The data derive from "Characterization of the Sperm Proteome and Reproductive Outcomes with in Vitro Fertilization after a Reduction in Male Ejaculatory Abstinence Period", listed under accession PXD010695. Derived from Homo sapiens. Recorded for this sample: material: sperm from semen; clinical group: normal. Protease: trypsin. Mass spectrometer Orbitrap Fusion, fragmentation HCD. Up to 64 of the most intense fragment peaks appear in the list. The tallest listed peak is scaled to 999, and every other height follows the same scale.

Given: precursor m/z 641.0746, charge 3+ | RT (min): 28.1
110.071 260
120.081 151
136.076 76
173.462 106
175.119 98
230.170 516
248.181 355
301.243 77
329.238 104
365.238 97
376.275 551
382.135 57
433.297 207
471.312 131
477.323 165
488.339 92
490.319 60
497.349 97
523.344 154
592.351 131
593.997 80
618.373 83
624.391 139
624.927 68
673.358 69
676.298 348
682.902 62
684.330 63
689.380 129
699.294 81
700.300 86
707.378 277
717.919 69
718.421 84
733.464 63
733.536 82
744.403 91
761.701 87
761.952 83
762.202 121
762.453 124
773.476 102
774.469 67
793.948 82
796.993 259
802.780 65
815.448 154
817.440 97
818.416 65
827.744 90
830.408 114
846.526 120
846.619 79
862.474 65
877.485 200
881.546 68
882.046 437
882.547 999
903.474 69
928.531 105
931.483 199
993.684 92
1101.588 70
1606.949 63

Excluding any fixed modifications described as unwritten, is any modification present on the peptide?
Yes, it has a TMT 6/10/11-plex tag on the N-terminus, a TMT 6/10/11-plex tag on K11 and a TMT 6/10/11-plex tag on K12.

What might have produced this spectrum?
[+229.1629]-VGASEAALFLK[+229.1629]K[+229.1629] (99%)

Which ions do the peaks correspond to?
120.08 is immonium F, 230.17 is cleaved tag, 301.24 is a1, 329.24 is b1, 376.28 is y1, 497.35 is y4(2+), 624.93 is y7(2+), 733.54 is y2, 744.40 is b6, 773.48 is b11(2+), 796.99 is y11(2+), 815.45 is b7, 846.62 is y3, 928.53 is b8, 993.68 is y4

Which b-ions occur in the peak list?
b1, b6, b7, b8 and b11.

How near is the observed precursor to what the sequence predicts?
Against the calculated m/z of 641.0745, the error is +0.2 ppm.

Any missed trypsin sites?
Missed cleavage count: 1; located after K11.